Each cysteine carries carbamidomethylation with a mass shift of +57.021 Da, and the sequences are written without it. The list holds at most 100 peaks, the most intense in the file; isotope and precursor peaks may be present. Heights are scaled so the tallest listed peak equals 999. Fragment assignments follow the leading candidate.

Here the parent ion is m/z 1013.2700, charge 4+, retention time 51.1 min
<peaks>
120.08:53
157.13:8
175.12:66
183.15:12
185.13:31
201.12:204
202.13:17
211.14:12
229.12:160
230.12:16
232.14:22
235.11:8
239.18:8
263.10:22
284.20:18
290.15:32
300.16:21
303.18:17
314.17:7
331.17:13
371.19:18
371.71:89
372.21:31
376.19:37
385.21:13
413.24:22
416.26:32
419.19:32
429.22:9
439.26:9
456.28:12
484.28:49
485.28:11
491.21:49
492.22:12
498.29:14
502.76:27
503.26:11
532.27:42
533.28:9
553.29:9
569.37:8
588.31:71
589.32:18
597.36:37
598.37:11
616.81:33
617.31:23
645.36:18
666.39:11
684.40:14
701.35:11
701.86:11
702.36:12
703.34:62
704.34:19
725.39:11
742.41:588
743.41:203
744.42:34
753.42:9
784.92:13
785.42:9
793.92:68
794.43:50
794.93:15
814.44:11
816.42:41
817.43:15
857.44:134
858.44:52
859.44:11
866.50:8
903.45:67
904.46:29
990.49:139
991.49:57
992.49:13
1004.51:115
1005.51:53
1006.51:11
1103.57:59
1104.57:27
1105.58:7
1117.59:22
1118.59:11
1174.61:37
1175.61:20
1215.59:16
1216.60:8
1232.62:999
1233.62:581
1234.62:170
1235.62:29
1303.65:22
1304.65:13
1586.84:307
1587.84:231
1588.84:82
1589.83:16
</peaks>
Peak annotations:
y1 +R 175.12
y2 +G 232.14
y3 +A 303.18
y4 +L 416.26
y6 +GD 588.31
y7 +D 703.34
y8 +L 816.42
y9 +S 903.45
y10 +S 990.49
y11 +L 1103.57
y12 +A 1174.61
y13 +E 1303.65
y14(2+) +V 701.86
y16 +LA 1586.84
y16(2+) 793.92
y16-H2O(2+) 784.92
AI-CO internal 157.13
LP-CO internal 183.15
AI internal 185.13
LS internal 201.12
LP internal 211.14
VE internal 229.12
LAV internal 284.20
AVE internal 300.16
AIE internal 314.17
AVEA internal 371.19
LAVE internal 413.24
immonium F 120.08
LS internal iso1 202.13
VE internal iso1 230.12
y6 iso1 589.32
y14(2+) iso1 702.36
y7 iso1 704.34
y16-H2O(2+) iso1 785.42
y16(2+) iso1 794.43
y16(2+) iso2 794.93
y8 iso1 817.43
y9 iso1 904.46
y10 iso1 991.49
y10 iso2 992.49
y11 iso1 1104.57
y11 iso2 1105.58
y12 iso1 1175.61
y13 iso1 1304.65
y16 iso1 1587.84
y16 iso2 1588.84
y16 iso3 1589.83
Match: [+43.0058]-IRGFCLPPHCSRGERRAIEKLAVEALSSLDGDLAGR - 0.90
PTMs: carbamylation on the N-terminus | Formula: C171H285N57O53S2 | Calculated mass: 4049.0800 Da | Precursor mass error: -7.2 ppm | Intensity explained: 37% | Bond coverage: 14 of 35 | Protein's organism: Homo sapiens | Neutral mass: 4049.051 Da

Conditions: The sample was taken from Homo sapiens. Fragmentation type: HCD.